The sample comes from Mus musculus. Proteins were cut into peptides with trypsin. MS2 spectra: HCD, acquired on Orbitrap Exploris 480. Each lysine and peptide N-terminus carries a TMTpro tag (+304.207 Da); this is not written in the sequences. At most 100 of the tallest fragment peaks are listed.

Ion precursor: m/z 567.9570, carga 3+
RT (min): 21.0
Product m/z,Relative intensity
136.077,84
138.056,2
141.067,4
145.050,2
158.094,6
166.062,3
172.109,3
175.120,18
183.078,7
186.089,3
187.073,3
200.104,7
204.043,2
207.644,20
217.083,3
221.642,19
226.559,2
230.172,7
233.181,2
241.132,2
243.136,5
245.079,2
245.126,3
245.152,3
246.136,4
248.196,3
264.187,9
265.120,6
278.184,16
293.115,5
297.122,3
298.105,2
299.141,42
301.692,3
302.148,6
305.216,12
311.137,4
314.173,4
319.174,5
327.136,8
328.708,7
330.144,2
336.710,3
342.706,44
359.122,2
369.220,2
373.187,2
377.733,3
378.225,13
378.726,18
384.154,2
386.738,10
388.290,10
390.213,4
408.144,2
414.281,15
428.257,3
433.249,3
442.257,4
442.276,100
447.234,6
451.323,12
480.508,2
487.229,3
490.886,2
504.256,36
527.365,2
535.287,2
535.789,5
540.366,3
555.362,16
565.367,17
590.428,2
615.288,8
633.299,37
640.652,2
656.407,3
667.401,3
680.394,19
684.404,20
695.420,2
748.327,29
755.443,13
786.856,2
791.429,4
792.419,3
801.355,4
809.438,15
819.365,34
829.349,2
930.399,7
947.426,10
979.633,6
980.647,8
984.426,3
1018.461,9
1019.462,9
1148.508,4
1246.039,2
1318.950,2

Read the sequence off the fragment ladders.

Precursor: m/z 567.9570; charge: 3+; neutral mass: 1700.849 Da.

For the y series, read from the C-terminus and start from water plus a proton (19.018):
y1 175.120: +156.102 = R
y3 319.174: +144.054 = a gap that could be G + S
y4 390.213: +71.039 = A
y5 447.234: +57.021 = G
y6 504.256: +57.022 = G
y7 633.299: +129.043 = E
y8 748.327: +115.028 = D
y9 819.365: +71.038 = A
y10 947.426: +128.061 = Q
y11 1018.461: +71.035 = A
MH+ exceeds the last y ion by 683.40, corresponding to a stretch that the mass alone does not identify

In the b series, reading runs from the N-terminus and begins at a proton (1.007):
b1 442.276: +441.269 = H with the terminal +304.21
b2 555.362: +113.086 = L/I
b3 684.404: +129.042 = E
b4 755.443: +71.039 = A

These singly charged ions give only part of the sequence: HLEAQADEGGA<144.054>R. L stands for leucine or isoleucine, which have the same mass.

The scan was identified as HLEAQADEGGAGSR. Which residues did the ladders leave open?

- GS: calculated 144.053, observed 144.054
Peptide mass: 1700.840 Da (calculated).

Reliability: very strong, 99%
Fragment matches: 175.120 y(1), 319.174 y(3), 390.213 y(4), 447.234 y(5), 504.256 y(6), 633.299 y(7), 748.327 y(8), 819.365 y(9), 947.426 y(10), 1018.461 y(11), 442.276 b(1), 221.642 b(1) 2+, 555.362 b(2), 278.184 b(2) 2+, 684.404 b(3), 342.706 b(3) 2+, 755.443 b(4), 378.225 b(4) 2+, 442.257 b(5) 2+, 535.287 b(7) 2+, 158.094 y(1)-NH3, 245.126 y(2)-NH3, 302.148 y(3)-NH3, 373.187 y(4)-NH3, 487.229 y(6)-NH3, 615.288 y(7)-H2O, 801.355 y(9)-H2O, 930.399 y(10)-NH3, 369.220 b(4)-H2O 2+, 433.249 b(5)-H2O 2+, 414.281 a(1), 527.365 a(2), 656.407 a(3), 172.109 internal-AQ-CO, 186.089 internal-GGA, 187.073 internal-AD, 200.104 internal-AQ, 217.083 internal-DE-CO, 243.136 internal-LE, 245.079 internal-DE, 314.173 internal-LEA, 359.122 internal-DEGG, 305.216 intact tag, 1019.462 y(11) 13C